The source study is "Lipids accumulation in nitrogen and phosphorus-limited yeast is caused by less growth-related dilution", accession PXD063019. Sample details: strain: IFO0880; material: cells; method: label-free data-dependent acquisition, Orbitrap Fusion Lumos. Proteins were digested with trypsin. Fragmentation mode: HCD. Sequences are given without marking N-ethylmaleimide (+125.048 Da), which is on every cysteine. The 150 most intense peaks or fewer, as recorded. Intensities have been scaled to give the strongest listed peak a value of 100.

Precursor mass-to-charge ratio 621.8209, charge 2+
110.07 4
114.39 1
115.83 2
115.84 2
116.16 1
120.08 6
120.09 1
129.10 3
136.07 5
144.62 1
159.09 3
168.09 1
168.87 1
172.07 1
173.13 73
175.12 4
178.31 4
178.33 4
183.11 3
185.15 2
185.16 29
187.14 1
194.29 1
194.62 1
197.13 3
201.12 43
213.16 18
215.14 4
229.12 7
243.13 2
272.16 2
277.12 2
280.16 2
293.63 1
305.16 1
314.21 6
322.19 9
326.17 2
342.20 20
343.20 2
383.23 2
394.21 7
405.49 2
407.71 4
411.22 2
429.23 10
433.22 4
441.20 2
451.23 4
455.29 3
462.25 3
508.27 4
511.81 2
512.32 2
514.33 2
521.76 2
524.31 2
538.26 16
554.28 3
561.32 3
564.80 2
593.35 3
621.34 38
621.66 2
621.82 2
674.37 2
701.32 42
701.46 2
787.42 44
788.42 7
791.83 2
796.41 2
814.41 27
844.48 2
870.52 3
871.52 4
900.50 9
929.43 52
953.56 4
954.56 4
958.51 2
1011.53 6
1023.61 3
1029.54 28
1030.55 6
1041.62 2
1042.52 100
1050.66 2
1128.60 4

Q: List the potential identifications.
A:
1) TVLDIYSEFR | 99%

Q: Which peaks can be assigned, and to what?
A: 120.08: F immonium | 136.07: Y immonium | 173.13: a2 | 175.12: y1 | 183.11: b2-H2O | 185.16: VL-CO internal | 201.12: b2 | 213.16: VL internal | 229.12: LD internal | 277.12: EF internal | 305.16: y2-NH3 | 314.21: b3 | 322.19: y2 | 342.20: LDI internal | 407.71: y6^2 | 411.22: b4-H2O | 429.23: b4 | 433.22: y3-H2O | 451.23: y3 | 521.76: y8^2 | 524.31: b5-H2O | 538.26: y4 | 621.82: precursor^2 | 701.32: y5 | 814.41: y6 | 929.43: y7 | 1042.52: y8